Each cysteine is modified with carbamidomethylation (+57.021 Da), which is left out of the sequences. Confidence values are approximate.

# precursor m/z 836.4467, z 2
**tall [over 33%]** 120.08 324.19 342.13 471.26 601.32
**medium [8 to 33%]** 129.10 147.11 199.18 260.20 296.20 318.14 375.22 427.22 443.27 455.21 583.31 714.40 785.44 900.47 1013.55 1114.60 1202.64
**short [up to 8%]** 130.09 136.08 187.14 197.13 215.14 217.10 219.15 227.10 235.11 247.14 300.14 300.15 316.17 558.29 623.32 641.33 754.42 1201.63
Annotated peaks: 147.11 y1, 260.20 y2, 375.22 y3, 601.32 y5, 714.40 y6, 785.44 y7, 900.47 y8, 1013.55 y9, 1114.60 y10, 1201.63 y11, 324.19 b3, 471.26 b4, 558.29 b5, 129.10 y1-H2O, 130.09 y1-NH3, 583.31 y5-H2O, 641.33 b6-H2O, 754.42 b7-H2O, 197.13 a2, 296.20 a3, 443.27 a4, 187.14 internal TI-CO, 215.14 internal TI, 217.10 internal FS-H2O, 219.15 internal VF-CO, 227.10 internal PE, 235.11 internal FS, 247.14 internal VF, 300.15 internal IDA, 342.13 internal PED, 455.21 internal LPED, 120.08 immonium F, 1202.64 y11 isotope
Assignment: [Gln->pyro-Glu]-QIVFSTIDALPEDLK
Conf.: almost certain, 99%
Competing matches: nothing close
Mods: cyclisation to pyroglutamate on the N-terminus; Elemental formula: C77H122N16O25; Theoretical neutral mass: 1670.8767 Da; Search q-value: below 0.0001; Protein match: RNA polymerase sigma factor (rpoE, B6EKN5); Species: Aliivibrio salmonicida; Precursor neutral mass: 1670.879 Da

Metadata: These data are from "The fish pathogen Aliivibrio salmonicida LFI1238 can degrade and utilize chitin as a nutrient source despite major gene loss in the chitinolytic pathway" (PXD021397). The sample under study is from Aliivibrio salmonicida LFI1238. Conditions of this sample: strain: LFI1238; medium: minimal medium with 1% beta-chitin as sole carbon source; time: mid-exponential phase. Digestion: trypsin. The instrument was Q Exactive, and the fragmentation method was HCD.